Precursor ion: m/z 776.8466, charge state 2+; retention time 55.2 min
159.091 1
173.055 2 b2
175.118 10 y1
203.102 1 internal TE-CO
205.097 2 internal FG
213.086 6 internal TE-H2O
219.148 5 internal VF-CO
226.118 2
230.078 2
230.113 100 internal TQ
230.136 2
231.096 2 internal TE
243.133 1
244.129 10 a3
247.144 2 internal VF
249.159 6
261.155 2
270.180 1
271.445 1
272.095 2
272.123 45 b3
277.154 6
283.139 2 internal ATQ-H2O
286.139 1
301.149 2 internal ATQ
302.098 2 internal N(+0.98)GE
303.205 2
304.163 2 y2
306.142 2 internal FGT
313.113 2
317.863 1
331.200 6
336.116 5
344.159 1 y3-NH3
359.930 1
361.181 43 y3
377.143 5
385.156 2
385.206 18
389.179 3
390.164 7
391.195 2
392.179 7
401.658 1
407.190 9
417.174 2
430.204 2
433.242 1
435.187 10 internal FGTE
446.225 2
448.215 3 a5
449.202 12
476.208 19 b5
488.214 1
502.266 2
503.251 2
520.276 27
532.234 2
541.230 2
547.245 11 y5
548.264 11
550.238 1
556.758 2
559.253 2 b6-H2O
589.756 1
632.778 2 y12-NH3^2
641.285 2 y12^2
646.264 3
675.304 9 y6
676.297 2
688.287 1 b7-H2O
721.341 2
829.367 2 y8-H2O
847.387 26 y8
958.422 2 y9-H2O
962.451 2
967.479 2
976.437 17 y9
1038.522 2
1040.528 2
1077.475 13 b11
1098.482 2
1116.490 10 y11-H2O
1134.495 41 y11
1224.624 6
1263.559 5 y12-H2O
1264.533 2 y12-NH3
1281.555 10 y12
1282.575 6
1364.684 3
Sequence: GDVFGTEATQAN(+0.98)GER [99%]
Formula: C63H97N19O27
Calculated monoisotopic mass: 1551.6801 Da
Explained intensity: 68%

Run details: Enzymatic digestion was performed using trypsin. The spectra come from Q Exactive, and fragmentation was by HCD.